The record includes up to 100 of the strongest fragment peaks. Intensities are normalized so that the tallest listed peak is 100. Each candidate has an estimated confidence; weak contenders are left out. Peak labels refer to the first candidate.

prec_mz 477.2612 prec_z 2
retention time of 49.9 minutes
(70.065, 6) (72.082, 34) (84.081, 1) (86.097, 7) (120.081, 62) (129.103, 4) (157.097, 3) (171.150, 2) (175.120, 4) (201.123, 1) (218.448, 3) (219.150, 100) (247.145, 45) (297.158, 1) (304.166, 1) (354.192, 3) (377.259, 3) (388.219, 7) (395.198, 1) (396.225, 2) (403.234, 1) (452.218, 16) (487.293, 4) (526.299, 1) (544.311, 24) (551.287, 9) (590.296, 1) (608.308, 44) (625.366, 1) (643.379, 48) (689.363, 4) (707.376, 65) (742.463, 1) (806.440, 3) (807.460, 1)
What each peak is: y3 395.198, y4 452.218, y5 551.287, y6 608.308, y7 707.376, y7++ 354.192, y8 806.440, b2 247.145, b4 403.234, y1-H2O 129.103, y4-CH4SO 388.219, y6-CH4SO 544.311, y6-H2O 590.296, y7-CH4SO 643.379, y7-H2O 689.363, a2 219.150, int. VG 157.097, Imm-V 72.082, Imm-K-NH3 84.081, Imm-F 120.081
Leading candidate: FVVGVGM(+15.99)TK (0.99)
Elemental formula: C43H72N10O12S
Monoisotopic mass: 952.5052 Da
Error: +2.8 ppm
Share of listed intensity explained: 92%
From protein: Sterol carrier protein 2 (SCP2, P22307)
Protein positions: 15-23
Precursor neutral mass: 952.508 Da
Stretches of unproven order: M7-K9

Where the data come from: The sample was taken from Homo sapiens. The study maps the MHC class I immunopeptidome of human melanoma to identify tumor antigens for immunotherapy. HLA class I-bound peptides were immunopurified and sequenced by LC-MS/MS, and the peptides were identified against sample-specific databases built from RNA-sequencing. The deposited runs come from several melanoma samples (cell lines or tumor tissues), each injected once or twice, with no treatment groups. Experimental condition: extract: MHC class I immunoprecipitated peptides. Digestion protocol: none (no protease). Mass spectrometer used: orbitrap.